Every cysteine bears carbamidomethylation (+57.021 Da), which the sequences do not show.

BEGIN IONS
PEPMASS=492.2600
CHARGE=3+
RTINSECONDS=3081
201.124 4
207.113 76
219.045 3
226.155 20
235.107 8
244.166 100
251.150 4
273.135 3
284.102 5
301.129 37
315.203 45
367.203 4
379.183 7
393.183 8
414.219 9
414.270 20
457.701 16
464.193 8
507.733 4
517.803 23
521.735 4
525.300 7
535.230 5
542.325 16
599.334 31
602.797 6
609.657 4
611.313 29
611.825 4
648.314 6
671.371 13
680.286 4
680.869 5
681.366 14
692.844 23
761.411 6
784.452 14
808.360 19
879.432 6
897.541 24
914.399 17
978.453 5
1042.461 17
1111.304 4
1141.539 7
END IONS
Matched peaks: 226.155: y2-H2O; 244.166: y2; 251.150: int HL; 273.135: int YH-CO; 301.129: int YH; 315.203: y3; 414.270: y4; 464.193: int YYH; 517.803: y9²⁺; 525.300: y5-NH3; 542.325: y5; 599.334: y10²⁺; 671.371: y6; 680.869: y11²⁺; 784.452: y7; 897.541: y8
Leading candidate: [+43.0058]-AYYHLLEQVAPK
Match probability: 0.99
Modifications: carbamylation on the N-terminus
Share of listed intensity explained: 53%
Source protein: Plastin-2 (LCP1, P13796)
Observed mass: 1473.758 Da

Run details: The analysed material came from Homo sapiens. Digestion was done with trypsin. The experiment used HCD for fragmentation.